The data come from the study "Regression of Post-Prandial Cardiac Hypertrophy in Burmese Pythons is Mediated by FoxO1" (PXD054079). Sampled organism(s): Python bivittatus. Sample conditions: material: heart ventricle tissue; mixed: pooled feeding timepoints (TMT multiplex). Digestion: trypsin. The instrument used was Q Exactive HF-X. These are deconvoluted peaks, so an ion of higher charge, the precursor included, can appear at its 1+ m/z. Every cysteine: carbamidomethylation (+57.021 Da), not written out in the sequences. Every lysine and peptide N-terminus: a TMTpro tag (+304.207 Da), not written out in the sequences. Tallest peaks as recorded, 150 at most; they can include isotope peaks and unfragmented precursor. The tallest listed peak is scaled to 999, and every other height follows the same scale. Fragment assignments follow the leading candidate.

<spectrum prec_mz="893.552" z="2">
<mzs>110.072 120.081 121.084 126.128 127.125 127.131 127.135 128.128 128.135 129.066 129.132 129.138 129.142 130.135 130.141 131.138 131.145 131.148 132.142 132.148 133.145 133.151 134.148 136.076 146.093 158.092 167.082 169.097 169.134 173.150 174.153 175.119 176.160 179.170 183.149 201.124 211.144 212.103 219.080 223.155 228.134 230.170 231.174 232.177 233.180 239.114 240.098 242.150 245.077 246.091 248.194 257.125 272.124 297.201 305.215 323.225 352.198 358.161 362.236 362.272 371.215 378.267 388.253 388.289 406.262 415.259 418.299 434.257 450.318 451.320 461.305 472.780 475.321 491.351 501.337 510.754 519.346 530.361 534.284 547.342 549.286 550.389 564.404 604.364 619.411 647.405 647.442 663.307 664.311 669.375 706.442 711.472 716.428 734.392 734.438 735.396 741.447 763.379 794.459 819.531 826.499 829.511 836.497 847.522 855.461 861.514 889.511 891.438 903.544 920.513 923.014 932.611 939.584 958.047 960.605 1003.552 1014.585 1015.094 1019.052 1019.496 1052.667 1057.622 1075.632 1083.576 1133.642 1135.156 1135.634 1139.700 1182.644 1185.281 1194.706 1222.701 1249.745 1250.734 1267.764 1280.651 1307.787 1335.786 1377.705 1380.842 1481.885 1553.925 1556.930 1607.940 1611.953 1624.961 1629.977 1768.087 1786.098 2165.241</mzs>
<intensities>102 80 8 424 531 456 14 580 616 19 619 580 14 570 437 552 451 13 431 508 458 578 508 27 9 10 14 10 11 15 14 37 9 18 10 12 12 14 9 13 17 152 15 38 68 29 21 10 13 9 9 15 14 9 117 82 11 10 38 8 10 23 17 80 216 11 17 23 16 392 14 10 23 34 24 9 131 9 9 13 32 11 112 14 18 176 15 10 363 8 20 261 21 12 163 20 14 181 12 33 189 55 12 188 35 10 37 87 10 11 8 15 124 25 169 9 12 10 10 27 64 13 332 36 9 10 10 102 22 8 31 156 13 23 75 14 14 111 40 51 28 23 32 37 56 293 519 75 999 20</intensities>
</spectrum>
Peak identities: 451.320: y1 +K | 564.404: y2 +I | 711.472: y3 +F | 826.499: y4 +D | 939.584: y5 +I | 1052.667: y6 +L | 1139.700: y7 +S | 1267.764: y8 +Q | 1380.842: y9 +I | 406.262: b1 +T | 519.346: b2 +I | 647.405: b3 +Q | 734.438: b4 +S | 847.522: b5 +L | 960.605: b6 +I | 1075.632: b7 +D | 1222.701: b8 +F | 1335.786: b9 +I | 1249.745: y8-H2O | 1250.734: y8-NH3 | 501.337: b2-H2O | 716.428: b4-H2O | 829.511: b5-H2O | 1057.622: b7-H2O | 378.267: a1 | 491.351: a2 | 619.411: a3 | 706.442: a4 | 819.531: a5 | 932.611: a6 | 1194.706: a8 | 1307.787: a9 | 1786.098: parent | 201.124: int. SL | 242.150: int. IQ | 120.081: imm. F | 305.215: cleaved tag | 126.128: tag reporter | 127.125: tag reporter | 127.131: tag reporter | 127.135: tag reporter | 128.128: tag reporter | 128.135: tag reporter | 129.132: tag reporter | 129.138: tag reporter | 129.142: tag reporter | 130.135: tag reporter | 130.141: tag reporter | 131.138: tag reporter | 131.145: tag reporter | 131.148: tag reporter | 132.142: tag reporter | 132.148: tag reporter | 133.145: tag reporter | 133.151: tag reporter | 134.148: tag reporter | 121.084: imm. F 13C
Potential peptides:
1) TIQSLIDFIK	secure
Mods: only the fixed ones; Chemical formula: C71[13C]14H142N14[15N]4O22; Monoisotopic mass: 1785.0897 Da; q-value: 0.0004; Source protein: Ubiquitin-like protein ATG12 (ATG12, A0A9F2WL00); Residues: 99-108; Species: Python bivittatus